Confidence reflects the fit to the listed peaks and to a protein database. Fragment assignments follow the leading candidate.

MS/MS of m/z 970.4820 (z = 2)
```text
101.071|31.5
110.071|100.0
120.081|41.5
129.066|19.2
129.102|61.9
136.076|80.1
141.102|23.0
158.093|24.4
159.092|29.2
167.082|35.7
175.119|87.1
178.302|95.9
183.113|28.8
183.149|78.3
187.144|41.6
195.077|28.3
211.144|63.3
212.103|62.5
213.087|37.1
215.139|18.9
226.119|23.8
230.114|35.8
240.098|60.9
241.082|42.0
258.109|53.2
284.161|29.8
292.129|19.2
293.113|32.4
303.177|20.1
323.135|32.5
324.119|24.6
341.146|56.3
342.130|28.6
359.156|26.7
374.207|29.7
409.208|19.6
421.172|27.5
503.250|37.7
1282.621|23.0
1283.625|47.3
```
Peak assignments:
175.119	y1 +R
303.177	y2 +Q
1282.621	y9
258.109	b2 +QE
359.156	b3 +T
158.093	y1-NH3
240.098	b2-H2O
241.082	b2-NH3
341.146	b3-H2O
342.130	b3-NH3
101.071	a1
230.114	a2
284.161	int(SVP)
374.207	int(PLY)
421.172	int(YEQ)
503.250	int(PLYE)
136.076	Imm-Y
159.092	Imm-W
Sequence: QETISVPLYEQYWQR
Conf.: probable
Runners-up: none found
Share of listed intensity explained: 44%
Bond coverage: 5 of 14
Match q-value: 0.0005
Source protein: Basement membrane-specific heparan sulfate proteoglycan core protein (O3P69_003490, A0AAW0UMJ9)
Protein's organism: Scylla paramamosain

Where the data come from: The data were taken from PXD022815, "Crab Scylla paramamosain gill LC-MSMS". Derived from Scylla paramamosain. Gill proteins extracted with 8 M urea and sonication, cleaned up, separated by SDS-PAGE in five fractions, in-gel trypsin digestion, fractions pooled; C18 nanoLC with 194 min gradient on Orbitrap Fusion Lumos, DDA HCD; MaxQuant LFQ. Protein digestion was performed with trypsin. Run on Orbitrap Fusion Lumos, fragmented with HCD.